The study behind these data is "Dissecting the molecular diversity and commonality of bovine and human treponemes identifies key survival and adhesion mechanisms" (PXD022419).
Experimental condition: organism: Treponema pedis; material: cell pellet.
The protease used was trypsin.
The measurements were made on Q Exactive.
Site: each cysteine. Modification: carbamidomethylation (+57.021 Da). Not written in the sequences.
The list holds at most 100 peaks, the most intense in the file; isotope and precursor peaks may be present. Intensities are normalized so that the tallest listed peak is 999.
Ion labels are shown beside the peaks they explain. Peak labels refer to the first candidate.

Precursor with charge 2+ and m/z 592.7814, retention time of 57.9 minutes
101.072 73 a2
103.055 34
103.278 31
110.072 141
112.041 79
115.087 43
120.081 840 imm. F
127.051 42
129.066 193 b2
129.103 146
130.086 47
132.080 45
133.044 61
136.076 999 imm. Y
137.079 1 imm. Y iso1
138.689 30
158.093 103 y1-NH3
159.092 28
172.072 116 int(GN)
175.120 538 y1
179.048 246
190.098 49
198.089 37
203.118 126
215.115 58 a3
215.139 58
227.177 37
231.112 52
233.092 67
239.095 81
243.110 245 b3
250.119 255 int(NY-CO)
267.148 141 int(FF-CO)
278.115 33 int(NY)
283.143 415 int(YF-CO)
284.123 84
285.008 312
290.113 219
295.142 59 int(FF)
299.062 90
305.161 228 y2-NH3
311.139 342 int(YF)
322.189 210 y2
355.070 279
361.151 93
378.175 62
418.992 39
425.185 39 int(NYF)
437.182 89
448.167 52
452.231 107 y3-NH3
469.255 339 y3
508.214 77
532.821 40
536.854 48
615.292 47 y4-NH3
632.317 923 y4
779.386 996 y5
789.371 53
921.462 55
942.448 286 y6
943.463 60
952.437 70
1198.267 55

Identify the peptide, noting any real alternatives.
AGNYFYFFR - secure

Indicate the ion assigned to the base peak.
m/z 136.076 is identified as imm. Y, representing the immonium ion of tyrosine.

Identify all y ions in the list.
y1, y2, y3, y4, y5 and y6.